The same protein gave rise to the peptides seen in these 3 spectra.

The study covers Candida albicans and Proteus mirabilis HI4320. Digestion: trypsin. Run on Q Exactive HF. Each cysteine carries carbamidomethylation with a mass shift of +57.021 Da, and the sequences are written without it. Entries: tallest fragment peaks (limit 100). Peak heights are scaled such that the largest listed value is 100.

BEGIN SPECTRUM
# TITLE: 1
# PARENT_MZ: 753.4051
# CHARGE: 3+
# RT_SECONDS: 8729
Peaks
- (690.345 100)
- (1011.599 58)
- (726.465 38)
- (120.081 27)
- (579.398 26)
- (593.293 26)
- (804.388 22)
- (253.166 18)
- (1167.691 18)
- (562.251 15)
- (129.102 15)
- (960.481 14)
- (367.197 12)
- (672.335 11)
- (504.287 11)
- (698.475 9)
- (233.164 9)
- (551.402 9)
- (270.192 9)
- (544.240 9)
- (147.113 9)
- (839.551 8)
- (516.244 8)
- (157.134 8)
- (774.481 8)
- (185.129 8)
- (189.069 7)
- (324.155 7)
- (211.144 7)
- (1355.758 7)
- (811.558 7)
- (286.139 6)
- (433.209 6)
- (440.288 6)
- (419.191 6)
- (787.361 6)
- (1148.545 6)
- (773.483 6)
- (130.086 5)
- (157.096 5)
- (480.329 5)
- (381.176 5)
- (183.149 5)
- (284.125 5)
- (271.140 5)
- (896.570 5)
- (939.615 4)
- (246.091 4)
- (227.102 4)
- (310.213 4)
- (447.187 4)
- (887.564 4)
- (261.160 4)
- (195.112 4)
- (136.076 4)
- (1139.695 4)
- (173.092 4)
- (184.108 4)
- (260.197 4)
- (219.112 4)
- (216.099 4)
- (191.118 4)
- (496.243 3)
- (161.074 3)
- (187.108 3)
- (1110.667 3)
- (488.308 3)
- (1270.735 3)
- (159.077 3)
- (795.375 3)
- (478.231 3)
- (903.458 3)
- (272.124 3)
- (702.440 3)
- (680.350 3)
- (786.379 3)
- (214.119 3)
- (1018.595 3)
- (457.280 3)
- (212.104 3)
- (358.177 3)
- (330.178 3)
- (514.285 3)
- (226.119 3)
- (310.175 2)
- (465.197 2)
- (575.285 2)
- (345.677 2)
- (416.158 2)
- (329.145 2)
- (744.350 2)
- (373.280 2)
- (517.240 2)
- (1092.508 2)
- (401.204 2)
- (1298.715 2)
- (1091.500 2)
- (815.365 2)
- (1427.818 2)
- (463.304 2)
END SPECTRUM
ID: IRPLVFIGDVGMGVNPPEGYK
Chance of being right: 99%
Peak annotations: 690.35: y6 | 1011.60: b9 | 726.47: b6 | 120.08: immonium F | 579.40: b5 | 593.29: y5 | 804.39: y7 | 253.17: b2-17 | 1167.69: b11 | 129.10: y1-18 | 960.48: y9 | 367.20: y3 | 672.34: y6-18 | 698.48: a6 | 233.16: internal-FI-28 | 551.40: a5 | 270.19: b2 | 544.24: internal-PPEGY | 147.11: y1 | 839.55: b7 | 189.07: internal-GM | 324.16: internal-PPE | 211.14: internal-PL | 1355.76: b13 | 811.56: a7 | 286.14: internal-IGD | 433.21: internal-FIGD | 787.36: y7-17 | 1148.55: y11 | 130.09: y1-17 | 157.10: internal-VG | 480.33: b4 | 381.18: internal-PPEG | 183.15: internal-PL-28 | 284.13: internal-PEG | 271.14: internal-GVN | 896.57: b8 | 246.09: internal-GMG | 227.10: internal-PE | 310.21: internal-PLV | 447.19: internal-PEGY | 261.16: internal-FI | 195.11: internal-PP | 136.08: immonium Y | 1139.70: a11 | 184.11: internal-NP-28 | 496.24: y4 | 161.07: internal-GM-28 | 1110.67: b10 | 478.23: y4-18 | 903.46: y8 | 272.12: internal-GDV | 786.38: y7-18 | 214.12: internal-VN | 457.28: internal-PLVF | 212.10: internal-NP | 310.18: y2 | 575.29: y5-18 | 345.68: y6^2 | 329.15: internal-GDVG | 463.30: b4-17

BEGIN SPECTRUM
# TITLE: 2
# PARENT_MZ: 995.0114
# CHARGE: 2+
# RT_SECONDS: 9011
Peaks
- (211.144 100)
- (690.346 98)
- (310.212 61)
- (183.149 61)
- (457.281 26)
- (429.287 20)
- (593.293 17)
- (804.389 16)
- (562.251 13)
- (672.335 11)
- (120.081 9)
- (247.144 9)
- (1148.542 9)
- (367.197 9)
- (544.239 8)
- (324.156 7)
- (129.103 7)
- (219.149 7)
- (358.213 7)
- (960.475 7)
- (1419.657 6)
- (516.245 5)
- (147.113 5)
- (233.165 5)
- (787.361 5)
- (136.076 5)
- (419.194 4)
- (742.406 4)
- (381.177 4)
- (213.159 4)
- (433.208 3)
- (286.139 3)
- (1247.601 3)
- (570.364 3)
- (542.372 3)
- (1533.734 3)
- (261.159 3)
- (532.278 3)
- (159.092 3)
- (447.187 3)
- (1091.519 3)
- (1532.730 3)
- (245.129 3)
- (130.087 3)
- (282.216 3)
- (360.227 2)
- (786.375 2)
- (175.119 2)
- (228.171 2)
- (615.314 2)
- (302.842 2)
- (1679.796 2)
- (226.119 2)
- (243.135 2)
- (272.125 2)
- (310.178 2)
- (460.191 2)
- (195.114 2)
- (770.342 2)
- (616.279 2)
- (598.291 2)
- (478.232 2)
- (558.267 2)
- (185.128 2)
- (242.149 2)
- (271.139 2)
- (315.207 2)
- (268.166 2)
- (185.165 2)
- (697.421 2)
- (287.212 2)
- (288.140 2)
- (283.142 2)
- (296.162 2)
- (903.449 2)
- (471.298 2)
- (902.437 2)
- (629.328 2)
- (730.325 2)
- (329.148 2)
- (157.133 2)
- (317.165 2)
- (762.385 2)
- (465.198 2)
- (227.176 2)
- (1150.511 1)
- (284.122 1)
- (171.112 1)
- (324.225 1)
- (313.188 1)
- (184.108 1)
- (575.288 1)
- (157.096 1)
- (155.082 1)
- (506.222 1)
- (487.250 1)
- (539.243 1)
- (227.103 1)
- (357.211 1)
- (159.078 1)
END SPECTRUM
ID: PLVFIGDVGMGVNPPEGYK
Chance of being right: 99%
Peak annotations: 211.14: b2 | 690.35: y6 | 310.21: b3 | 183.15: a2 | 457.28: b4 | 429.29: a4 | 593.29: y5 | 804.39: y7 | 672.34: y6-18 | 120.08: immonium F | 247.14: internal-VF | 1148.54: y11 | 367.20: y3 | 544.24: internal-PPEGY | 324.16: internal-PPE | 129.10: y1-18 | 219.15: internal-VF-28 | 960.48: y9 | 1419.66: y14 | 147.11: y1 | 233.17: internal-FI-28 | 787.36: y7-17 | 136.08: immonium Y | 742.41: b7 | 381.18: internal-PPEG | 213.16: internal-LV | 433.21: internal-FIGD | 286.14: internal-IGD | 1247.60: y12 | 570.36: b5 | 542.37: a5 | 1533.73: y15 M+1 | 261.16: internal-FI | 447.19: internal-PEGY | 1091.52: y10 | 1532.73: y15 | 130.09: y1-17 | 282.22: a3 | 360.23: internal-LVF | 786.38: y7-18 | 1679.80: y16 | 272.13: internal-GDV | 310.18: y2 | 195.11: internal-PP | 478.23: y4-18 | 271.14: internal-GVN | 185.17: internal-LV-28 | 288.14: internal-VGM | 903.45: y8 | 329.15: internal-GDVG | 284.12: internal-PEG | 171.11: internal-IG | 575.29: y5-18 | 157.10: internal-VG | 227.10: internal-PE

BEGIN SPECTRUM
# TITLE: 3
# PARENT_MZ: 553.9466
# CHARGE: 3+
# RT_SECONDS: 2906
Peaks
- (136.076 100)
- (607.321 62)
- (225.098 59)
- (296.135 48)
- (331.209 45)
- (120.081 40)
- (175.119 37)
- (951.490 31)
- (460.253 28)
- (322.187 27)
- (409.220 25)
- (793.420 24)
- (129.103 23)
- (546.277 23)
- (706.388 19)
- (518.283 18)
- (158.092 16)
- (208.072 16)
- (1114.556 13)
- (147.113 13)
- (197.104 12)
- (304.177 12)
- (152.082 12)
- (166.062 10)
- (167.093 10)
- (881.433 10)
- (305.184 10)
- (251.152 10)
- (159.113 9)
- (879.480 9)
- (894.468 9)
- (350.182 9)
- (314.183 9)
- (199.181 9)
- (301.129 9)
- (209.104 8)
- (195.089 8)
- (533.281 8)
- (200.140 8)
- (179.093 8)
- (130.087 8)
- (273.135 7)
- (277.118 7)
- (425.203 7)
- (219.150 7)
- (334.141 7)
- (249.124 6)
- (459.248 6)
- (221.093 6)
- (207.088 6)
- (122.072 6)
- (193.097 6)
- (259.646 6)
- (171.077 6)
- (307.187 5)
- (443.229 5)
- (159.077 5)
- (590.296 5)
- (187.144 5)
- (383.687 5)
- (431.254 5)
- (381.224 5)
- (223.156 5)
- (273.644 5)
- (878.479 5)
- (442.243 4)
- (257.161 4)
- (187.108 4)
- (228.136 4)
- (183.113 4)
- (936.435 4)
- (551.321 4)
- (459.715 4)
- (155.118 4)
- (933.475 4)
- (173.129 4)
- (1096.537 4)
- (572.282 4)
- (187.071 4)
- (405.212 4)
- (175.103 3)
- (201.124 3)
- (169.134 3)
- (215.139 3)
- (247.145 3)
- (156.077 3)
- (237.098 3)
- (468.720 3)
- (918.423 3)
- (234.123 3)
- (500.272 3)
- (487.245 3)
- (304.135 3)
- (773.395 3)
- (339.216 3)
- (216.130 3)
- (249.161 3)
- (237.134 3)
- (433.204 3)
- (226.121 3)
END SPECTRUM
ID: SHALHYGTSVFEGVR
Chance of being right: 99%
Peak annotations: 136.08: immonium Y | 607.32: y5 | 225.10: b2 | 296.14: b3 | 331.21: y3 | 120.08: immonium F | 175.12: y1 | 951.49: y9 | 460.25: y4 | 322.19: internal-HAL | 409.22: b4 | 793.42: y7 | 546.28: b5 | 706.39: y6 | 518.28: a5 | 158.09: y1-17 | 1114.56: y10 | 197.10: a2 | 251.15: internal-LH | 159.11: internal-SV-28 | 894.47: y8 | 314.18: y3-17 | 301.13: internal-HY | 209.10: internal-HA | 273.14: internal-HY-28 | 277.12: internal-FE | 425.20: b8-18^2 | 219.15: internal-VF-28 | 334.14: internal-FEG | 249.12: internal-FE-28 | 459.25: internal-HALH | 221.09: internal-YG | 207.09: b2-18 | 193.10: internal-YG-28 | 443.23: y4-17 | 159.08: internal-GT | 590.30: y5-17 | 383.69: b7^2 | 381.22: a4 | 223.16: internal-LH-28 | 273.64: b5^2 | 442.24: y4-18 | 257.16: y2-17 | 187.11: internal-SV | 936.44: b9-18 | 933.48: y9-18 | 1096.54: y10-18 | 187.07: internal-EG | 247.15: internal-VF | 468.72: b9-18^2

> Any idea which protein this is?
Branched-chain-amino-acid aminotransferase (ilvE, B4F1U2, Proteus mirabilis).

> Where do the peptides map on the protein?
SHALHYGTSVFEGVR (26-40), IRPLVFIGDVGMGVNPPEGYK (96-116), PLVFIGDVGMGVNPPEGYK (98-116).

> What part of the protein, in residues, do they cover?
Coverage = 36/308 residues = 12%.